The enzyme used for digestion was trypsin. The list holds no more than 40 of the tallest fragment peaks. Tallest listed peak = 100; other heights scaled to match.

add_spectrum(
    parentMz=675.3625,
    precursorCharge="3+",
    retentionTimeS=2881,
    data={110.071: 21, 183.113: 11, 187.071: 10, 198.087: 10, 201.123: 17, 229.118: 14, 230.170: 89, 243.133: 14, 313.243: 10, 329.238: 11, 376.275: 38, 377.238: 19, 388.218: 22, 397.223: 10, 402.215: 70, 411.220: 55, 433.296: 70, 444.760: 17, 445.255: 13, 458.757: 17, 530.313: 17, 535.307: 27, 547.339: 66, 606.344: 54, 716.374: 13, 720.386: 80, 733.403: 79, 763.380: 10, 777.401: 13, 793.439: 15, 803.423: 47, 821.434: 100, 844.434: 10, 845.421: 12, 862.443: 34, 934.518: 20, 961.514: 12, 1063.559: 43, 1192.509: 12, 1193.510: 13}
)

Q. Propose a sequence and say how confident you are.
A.
1) [+229.1629]-FTGANTLEVEGENGK[+229.1629] (firm)

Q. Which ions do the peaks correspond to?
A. int EG at 187.071, int EV-CO at 201.123, int EV at 229.118, whole tag at 230.170, int LE at 243.133, y1 at 376.275, b1 at 377.238, y2 at 433.296, y3-NH3 at 530.313, b3 at 535.307, y3 at 547.339, b4 at 606.344, y5-NH3 at 716.374, b5 at 720.386, y5 at 733.403, a6 at 793.439, b6-H2O at 803.423, b6 at 821.434, y6-H2O at 844.434, y6-NH3 at 845.421, y6 at 862.443, b7 at 934.518, y7 at 961.514, b8 at 1063.559